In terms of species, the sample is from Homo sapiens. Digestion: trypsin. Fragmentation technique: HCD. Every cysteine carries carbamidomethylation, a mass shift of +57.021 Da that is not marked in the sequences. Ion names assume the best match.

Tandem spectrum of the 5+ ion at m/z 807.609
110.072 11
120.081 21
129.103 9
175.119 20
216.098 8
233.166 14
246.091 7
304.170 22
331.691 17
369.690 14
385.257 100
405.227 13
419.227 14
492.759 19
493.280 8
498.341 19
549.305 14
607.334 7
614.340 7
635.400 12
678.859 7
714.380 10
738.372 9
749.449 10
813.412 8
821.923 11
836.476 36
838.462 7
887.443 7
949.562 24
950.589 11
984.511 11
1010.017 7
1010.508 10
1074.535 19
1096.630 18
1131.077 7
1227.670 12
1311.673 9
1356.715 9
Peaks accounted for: 175.119 y1; 385.257 y3; 498.341 y4; 635.400 y5; 749.449 y6; 836.476 y7; 949.562 y8; 1096.630 y9; 1227.670 y10; 614.340 y10 2+; 1356.715 y11; 678.859 y11 2+; 714.380 y12 2+; 821.923 y14 2+; 887.443 y15 2+; 607.334 b5; 304.170 b5 2+; 738.372 b6; 369.690 b6 2+; 419.227 b7 2+; 984.511 b8; 492.759 b8 2+; 549.305 b9 2+; 1010.017 b18 2+; 1074.535 b19 2+; 1131.077 b20 2+; 813.412 y14-NH3 2+; 216.098 internal NT; 246.091 internal NM; 110.072 immonium H; 120.081 immonium F
Peptide: KNLHNMVFIVDPAHETTAELMNTAEMFLSNHIPLR, confident, 99%
Mods: none; Monoisotopic mass: 4033.0012 Da; Source protein: UDP-glucose:glycoprotein glucosyltransferase 1 (UGGT1, Q9NYU2); Location: 494-528; Neutral mass: 4033.009 Da; Order not shown by the fragments: K1-N5, V10-A18, N22-T23, P33-L34